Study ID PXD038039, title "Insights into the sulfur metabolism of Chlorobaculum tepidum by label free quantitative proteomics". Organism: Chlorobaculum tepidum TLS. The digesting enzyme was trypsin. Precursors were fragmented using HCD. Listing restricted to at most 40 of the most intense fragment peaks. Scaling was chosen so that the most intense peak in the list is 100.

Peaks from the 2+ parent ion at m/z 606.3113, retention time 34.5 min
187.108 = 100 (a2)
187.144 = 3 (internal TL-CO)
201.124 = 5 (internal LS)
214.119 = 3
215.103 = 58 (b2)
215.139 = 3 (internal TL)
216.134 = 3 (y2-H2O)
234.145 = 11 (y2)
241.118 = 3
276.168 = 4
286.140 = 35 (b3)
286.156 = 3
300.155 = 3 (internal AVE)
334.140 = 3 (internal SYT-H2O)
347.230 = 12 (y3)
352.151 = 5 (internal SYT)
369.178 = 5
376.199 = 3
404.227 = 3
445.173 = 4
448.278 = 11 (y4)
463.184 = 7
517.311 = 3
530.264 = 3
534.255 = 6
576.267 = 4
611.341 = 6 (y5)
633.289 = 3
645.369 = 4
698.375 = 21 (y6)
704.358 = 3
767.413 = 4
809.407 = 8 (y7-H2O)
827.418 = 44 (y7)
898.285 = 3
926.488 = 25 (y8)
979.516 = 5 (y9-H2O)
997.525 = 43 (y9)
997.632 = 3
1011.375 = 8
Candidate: DVAVESYTLSK
How sure: very strong, 99%
Calculated monoisotopic mass: 1210.6081 Da; Precursor error: -0.1 ppm; Intensity explained: 84%; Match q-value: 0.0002; Protein match: Aspartate aminotransferase (aspC-1, Q8KD15); Protein positions: 238-248; Measured neutral mass: 1210.608 Da; Stretches of unproven order: D1-V2, S10-K11